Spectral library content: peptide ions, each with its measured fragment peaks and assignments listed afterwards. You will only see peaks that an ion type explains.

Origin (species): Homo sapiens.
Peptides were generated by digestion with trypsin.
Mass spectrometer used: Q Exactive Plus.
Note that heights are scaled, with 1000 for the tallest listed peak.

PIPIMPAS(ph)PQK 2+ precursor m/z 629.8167
129.102(49) = y1-H2O
147.113(40) = y1
183.149(1000) = a2
211.144(491) = b2
342.182(83) = internal PIM
372.222(55) = y3
441.244(154) = y4-H3PO4
475.761(50) = y9-H3PO4++
609.334(513) = y6-H3PO4
707.313(298) = y6
740.374(253) = y7-H3PO4
838.354(180) = y7
950.512(285) = y9-H3PO4
1048.487(128) = y9
Confidence in the match: 0.99

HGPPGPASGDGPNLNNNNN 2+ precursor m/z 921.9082
133.060(109) = y1
155.081(115) = internal GP
167.092(38) = a2
195.087(308) = b2
229.092(601) = y2-H2O
230.074(144) = y2-NH3
247.103(315) = y2
252.134(174) = internal GPP
309.156(44) = internal GPPG
323.172(36) = internal PGPA
344.117(171) = y3-NH3
361.146(165) = y3
382.205(35) = internal GPNL
420.223(141) = internal PPGPA
446.214(441) = b5
458.162(287) = y4-NH3
475.188(130) = y4
562.247(59) = b13-H2O++
572.207(208) = y5-NH3
586.312(59) = a7
589.231(59) = y5
596.294(229) = b7-H2O
614.304(641) = b7
627.796(196) = b14++
683.325(239) = b8-H2O
685.292(110) = y6-NH3
701.333(438) = b8
740.343(125) = b9-H2O
758.351(150) = b9
855.378(190) = b10-H2O
873.381(1000) = b10
912.395(159) = b11-H2O
930.406(494) = b11
1123.483(206) = b13-H2O
1141.497(681) = b13
1226.594(370) = a14
1236.572(264) = b14-H2O
1254.581(775) = b14
1368.628(457) = b15
Confidence in the match: 0.99